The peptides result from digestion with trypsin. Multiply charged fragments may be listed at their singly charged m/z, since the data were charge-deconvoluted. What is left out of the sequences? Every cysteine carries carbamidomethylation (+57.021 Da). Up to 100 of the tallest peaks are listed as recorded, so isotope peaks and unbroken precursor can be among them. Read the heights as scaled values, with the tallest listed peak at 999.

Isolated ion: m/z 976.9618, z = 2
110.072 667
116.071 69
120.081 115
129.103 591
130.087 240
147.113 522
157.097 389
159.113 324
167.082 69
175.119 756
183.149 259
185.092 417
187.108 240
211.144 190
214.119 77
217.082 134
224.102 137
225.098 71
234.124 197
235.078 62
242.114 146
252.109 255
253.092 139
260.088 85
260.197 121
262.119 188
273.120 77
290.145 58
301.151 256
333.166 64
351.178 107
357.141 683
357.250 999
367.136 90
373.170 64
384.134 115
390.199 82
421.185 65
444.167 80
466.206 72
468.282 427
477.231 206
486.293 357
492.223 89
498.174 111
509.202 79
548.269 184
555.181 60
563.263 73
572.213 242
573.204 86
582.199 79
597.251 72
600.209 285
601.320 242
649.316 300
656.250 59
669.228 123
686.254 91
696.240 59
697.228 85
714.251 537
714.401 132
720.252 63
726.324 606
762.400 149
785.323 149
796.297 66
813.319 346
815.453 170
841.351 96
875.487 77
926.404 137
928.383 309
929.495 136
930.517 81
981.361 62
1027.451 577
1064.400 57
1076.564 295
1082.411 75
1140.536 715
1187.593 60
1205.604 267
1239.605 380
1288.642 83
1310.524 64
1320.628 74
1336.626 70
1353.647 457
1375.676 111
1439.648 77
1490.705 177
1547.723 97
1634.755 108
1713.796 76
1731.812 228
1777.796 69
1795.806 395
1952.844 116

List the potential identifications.
SVNFNADDSQLLTASNEK 0.99

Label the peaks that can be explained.
147.113 (y1) | 390.199 (y3) | 477.231 (y4) | 548.269 (y5) | 649.316 (y6) | 762.400 (y7) | 875.487 (y8) | 1205.604 (y11) | 1320.628 (y12) | 187.108 (b2) | 301.151 (b3) | 129.103 (y1-H2O) | 130.087 (y1-NH3) | 373.170 (y3-NH3) | 1187.593 (y11-H2O) | 1634.755 (y15-H2O) | 159.113 (a2) | 120.081 (immonium F)
Further peaks fit a co-eluting peptide: GVPSGDSM(+15.99)EFNTLDEPIK, charge 2, m/z 976.45; its peaks: 157.097 (b2) | 260.197 (y2) | 357.250 (y3) | 486.293 (y4) | 601.320 (y5) | 714.401 (y6) | 815.453 (y7) | 929.495 (y8) | 1076.564 (y9) | 1795.806 (y16)